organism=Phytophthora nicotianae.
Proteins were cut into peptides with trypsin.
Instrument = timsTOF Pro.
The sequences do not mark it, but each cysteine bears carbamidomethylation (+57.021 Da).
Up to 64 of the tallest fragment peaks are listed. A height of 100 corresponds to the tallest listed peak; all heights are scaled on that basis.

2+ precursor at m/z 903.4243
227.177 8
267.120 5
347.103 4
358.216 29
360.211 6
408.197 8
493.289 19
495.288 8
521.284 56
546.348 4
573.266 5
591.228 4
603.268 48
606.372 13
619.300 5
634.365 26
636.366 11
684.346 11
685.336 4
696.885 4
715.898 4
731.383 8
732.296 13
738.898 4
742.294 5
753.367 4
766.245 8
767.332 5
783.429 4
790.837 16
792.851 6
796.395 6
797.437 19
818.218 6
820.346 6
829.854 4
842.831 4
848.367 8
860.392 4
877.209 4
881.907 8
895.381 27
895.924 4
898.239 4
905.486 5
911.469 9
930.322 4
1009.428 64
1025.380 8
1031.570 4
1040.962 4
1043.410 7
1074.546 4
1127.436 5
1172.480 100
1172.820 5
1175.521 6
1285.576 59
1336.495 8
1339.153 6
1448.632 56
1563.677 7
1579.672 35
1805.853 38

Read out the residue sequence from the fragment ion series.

Precursor record: m/z 903.4243 | charge 2+ | neutral mass 1804.834 Da.

With water plus a proton (19.018) as the starting point, the y ladder from the C-terminus reads:
y? 603.268: +584.250 = an unassigned stretch
y? 732.296: +129.028 = E
y? 1172.480: +440.184 = an unassigned stretch
y? 1285.576: +113.096 = L/I
y? 1448.632: +163.056 = Y
y? 1579.672: +131.040 = M
From the final y ion to the full peptide (MH+): 226.17 = a mass that would fit L/I + L/I

b series from the N-terminal end, starting value H+ (1.007):
b2 227.177: +226.170 = a mass that would fit L/I + L/I
b3 358.216: +131.039 = M
b4 521.284: +163.068 = Y
b5 634.365: +113.081 = L/I
b6 797.437: +163.072 = Y
b7 911.469: +114.032 = N
b8 1074.546: +163.077 = Y

What the steps support is <gap 226.170>MYLYNYE<gap 584.250>; they leave the rest open. L is written for L/I.

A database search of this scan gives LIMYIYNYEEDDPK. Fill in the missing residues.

226.170 Da is LI, whose residues add up to 226.168.
584.250 Da is EDDPK, whose residues add up to 584.244.
Peptide mass: 1804.823 Da (calculated).

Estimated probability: 99%
Labelled peaks:
m/z 227.177: b2
m/z 358.216: b3
m/z 408.197: IMY internal
m/z 493.289: a4
m/z 521.284: b4
m/z 603.268: y5
m/z 606.372: a5
m/z 634.365: b5
m/z 732.296: y6
m/z 797.437: b6
m/z 895.381: y7
m/z 911.469: b7
m/z 1009.428: y8
m/z 1074.546: b8
m/z 1172.480: y9
m/z 1285.576: y10
m/z 1448.632: y11
m/z 1579.672: y12
m/z 1805.853: parent